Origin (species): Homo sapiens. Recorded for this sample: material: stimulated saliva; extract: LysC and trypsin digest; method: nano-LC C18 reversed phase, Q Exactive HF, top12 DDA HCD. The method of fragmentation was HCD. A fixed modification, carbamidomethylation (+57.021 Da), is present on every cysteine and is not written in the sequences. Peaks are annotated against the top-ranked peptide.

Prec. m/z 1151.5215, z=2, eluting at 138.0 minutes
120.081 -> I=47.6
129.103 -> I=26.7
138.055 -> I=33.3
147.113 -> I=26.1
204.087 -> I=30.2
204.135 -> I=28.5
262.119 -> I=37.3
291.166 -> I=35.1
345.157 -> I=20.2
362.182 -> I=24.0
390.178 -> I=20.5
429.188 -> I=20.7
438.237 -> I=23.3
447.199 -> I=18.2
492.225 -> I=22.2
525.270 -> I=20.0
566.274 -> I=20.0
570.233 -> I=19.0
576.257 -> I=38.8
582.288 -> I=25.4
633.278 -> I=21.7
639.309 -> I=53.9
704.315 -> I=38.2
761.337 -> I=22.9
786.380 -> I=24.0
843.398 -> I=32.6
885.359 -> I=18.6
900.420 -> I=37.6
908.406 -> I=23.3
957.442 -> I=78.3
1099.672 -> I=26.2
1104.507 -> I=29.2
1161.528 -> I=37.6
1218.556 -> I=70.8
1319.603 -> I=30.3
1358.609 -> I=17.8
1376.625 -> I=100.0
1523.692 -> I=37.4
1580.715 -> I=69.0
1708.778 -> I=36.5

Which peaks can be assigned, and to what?
Imm-F (120.081), y1-H2O (129.103), y1 (147.113), y2 (204.135), b3 (262.119), y3 (291.166), a5 (362.182), b5 (390.178), b6-H2O (429.188), y4 (438.237), b6 (447.199), y5 (525.270), b7-H2O (576.257), y6 (582.288), b8-H2O (633.278), y7 (639.309), b9-H2O (704.315), b10-H2O (761.337), y8 (786.380), y9 (843.398), y10 (900.420), b11-H2O (908.406), y11 (957.442), y12 (1104.507), y13 (1161.528), y14 (1218.556), y15 (1319.603), y16-H2O (1358.609), y16 (1376.625), y17 (1523.692), y18 (1580.715), y20 (1708.778)

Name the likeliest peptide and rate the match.
GFGAGGFGAGFGTGGFGGGFGGSFSGK
Probability: 0.99

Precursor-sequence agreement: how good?
A theoretical m/z of 1151.5192 puts the error at +2.0 ppm.

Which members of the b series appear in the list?
b3, b5 and b6.